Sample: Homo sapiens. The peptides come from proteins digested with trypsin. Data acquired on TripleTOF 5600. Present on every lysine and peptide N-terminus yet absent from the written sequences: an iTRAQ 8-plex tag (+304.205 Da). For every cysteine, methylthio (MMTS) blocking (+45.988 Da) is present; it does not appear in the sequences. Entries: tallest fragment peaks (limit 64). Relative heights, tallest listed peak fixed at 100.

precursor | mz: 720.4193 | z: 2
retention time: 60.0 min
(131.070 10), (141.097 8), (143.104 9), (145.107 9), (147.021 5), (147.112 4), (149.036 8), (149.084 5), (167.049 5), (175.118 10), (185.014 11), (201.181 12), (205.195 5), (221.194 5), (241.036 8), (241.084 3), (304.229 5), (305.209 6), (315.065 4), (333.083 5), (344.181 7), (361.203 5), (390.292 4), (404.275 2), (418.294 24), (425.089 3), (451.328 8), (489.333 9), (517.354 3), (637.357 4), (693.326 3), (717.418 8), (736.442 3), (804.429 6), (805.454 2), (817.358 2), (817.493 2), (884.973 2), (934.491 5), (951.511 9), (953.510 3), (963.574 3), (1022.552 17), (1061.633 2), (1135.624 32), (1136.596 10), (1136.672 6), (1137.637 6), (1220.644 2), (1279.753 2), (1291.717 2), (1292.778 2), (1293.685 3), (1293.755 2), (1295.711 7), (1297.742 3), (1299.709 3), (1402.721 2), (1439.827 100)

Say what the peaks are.
mz,ion
175.118,y1
361.203,y2
418.294,b1
489.333,b2
717.418,y6
804.429,y7
934.491,y8-NH3
951.511,y8
1022.552,y9
1061.633,b8-H2O
1439.827,p

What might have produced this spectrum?
LAFSLGSVWR
Match probability: 0.99

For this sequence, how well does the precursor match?
m/z (calc) = 720.4192; error = +0.1 ppm.

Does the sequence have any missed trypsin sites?
None.